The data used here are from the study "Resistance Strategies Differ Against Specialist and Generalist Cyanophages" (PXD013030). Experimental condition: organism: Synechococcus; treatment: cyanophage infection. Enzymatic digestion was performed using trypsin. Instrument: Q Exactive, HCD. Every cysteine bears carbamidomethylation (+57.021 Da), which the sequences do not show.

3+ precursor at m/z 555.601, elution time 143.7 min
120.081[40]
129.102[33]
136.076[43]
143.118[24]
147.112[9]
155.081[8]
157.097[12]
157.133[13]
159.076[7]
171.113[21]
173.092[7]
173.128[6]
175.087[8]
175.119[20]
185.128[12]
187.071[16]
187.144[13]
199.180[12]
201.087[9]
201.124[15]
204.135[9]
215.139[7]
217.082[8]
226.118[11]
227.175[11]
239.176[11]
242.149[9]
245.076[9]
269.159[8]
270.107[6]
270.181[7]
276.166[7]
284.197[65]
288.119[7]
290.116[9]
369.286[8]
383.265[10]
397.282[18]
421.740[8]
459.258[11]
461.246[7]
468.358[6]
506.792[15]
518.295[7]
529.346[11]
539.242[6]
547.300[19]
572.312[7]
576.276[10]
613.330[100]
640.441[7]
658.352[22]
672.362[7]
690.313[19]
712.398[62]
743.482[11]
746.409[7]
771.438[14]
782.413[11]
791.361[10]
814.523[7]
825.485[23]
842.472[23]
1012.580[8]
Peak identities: 175.119 [y1 +R], 276.166 [y2 +T], 461.246 [y4 +AN], 576.276 [y5 +D], 690.313 [y6 +N], 791.361 [y7 +T], 120.081 [F immonium]
Likeliest peptide: FNEALADITNDANTR
ID confidence: highly likely
Could also be: none
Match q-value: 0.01 | Measured neutral mass: 1663.781 Da | Order taken from the database: F1-I8, A12-N13